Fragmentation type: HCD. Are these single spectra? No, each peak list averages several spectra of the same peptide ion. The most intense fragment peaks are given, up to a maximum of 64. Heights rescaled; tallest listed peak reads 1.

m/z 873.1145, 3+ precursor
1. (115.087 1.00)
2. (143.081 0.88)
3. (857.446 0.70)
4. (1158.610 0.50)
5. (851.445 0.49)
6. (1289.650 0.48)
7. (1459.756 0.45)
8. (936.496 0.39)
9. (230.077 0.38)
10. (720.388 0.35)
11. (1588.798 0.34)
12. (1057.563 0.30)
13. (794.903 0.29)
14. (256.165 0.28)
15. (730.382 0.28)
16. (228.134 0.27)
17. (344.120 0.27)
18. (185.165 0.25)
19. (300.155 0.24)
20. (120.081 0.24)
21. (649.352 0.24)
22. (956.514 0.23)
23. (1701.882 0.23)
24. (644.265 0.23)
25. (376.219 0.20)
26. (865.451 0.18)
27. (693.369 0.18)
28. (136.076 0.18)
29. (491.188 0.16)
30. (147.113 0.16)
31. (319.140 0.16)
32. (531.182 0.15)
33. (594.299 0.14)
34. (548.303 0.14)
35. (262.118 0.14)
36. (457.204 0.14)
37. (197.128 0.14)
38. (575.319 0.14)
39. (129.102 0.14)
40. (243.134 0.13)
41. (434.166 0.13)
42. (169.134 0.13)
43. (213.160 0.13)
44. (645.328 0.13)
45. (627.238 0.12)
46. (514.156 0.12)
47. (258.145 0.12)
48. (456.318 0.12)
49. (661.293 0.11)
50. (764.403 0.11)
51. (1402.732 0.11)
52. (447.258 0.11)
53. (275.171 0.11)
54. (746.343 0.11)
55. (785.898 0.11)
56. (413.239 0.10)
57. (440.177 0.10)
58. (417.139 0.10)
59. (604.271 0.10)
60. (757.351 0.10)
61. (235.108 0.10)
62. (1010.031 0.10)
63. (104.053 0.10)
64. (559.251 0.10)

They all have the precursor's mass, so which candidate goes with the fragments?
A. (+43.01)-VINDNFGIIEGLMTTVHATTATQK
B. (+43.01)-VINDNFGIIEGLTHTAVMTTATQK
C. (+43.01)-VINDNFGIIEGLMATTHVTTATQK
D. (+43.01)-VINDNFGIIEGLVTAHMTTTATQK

Option A: (+43.01)-VINDNFGIIEGLMTTVHATTATQK. Matched b and y ions stand at 23 for A, 21 for B, 21 for C and 21 for D.

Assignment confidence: near certain
Annotated peaks: a1 (115.087); b1 (143.081); y8 (857.446); y16(2+) (851.445); y12 (1289.650); y18(2+) (936.496); internal-ND (230.077); y7 (720.388); y15 (1588.798); y10 (1057.563); y15(2+) (794.903); b2 (256.165); y14(2+) (730.382); internal-IN (228.134); internal-NDN (344.120); internal-IEG (300.155); imm F (120.081); y6 (649.352); y9 (956.514); y16 (1701.882); y3 (376.219); internal-NDNF (491.188); y1 (147.113); internal-NFG (319.140); y5 (548.303); internal-NF (262.118); internal-INDN (457.204); y1-H2O (129.102); internal-IE (243.134); internal-DNFG (434.166); y12(2+) (645.328); y2-NH3 (258.145); y13 (1402.732); y4 (447.258); y2 (275.171); b6 (746.343); y15-H2O(2+) (785.898); internal-GIIE (413.239); y19(2+) (1010.031); imm M (104.053)